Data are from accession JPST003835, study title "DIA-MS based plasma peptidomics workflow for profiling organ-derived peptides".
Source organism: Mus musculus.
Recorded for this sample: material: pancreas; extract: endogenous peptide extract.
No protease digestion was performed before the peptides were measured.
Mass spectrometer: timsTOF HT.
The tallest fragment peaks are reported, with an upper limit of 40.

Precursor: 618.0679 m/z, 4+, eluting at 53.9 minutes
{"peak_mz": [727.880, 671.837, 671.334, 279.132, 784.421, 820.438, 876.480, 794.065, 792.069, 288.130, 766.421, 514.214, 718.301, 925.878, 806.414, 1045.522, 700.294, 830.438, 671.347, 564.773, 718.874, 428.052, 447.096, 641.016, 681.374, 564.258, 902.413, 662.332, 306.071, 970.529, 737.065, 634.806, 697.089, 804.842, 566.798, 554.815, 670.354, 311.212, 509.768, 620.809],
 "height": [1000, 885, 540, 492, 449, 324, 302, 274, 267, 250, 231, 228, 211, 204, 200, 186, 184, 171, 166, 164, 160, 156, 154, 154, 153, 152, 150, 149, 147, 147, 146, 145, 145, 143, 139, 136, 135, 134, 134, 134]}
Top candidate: TAEETWLALLTIMDHTVKHPY (0.90)
Formula: C113H173N27O33S
Precursor mass error: +0.6 ppm
Intensity explained: 52%
Bond coverage: 7 of 20
Source protein: Carboxypeptidase A1 (Cpa1, Q7TPZ8)
Protein positions: 399-419
Measured neutral mass: 2468.242 Da
Assigned peaks:
279.132,y2
564.258,y9^2
620.809,y10^2
671.334,y11^2
727.880,y12^2
784.421,y13^2
876.480,y15^2
718.301,b6
902.413,b8
662.332,y11-H2O^2
718.874,y12-H2O^2
514.214,b5-H2O
700.294,b6-H2O
671.837,y11^2 iso1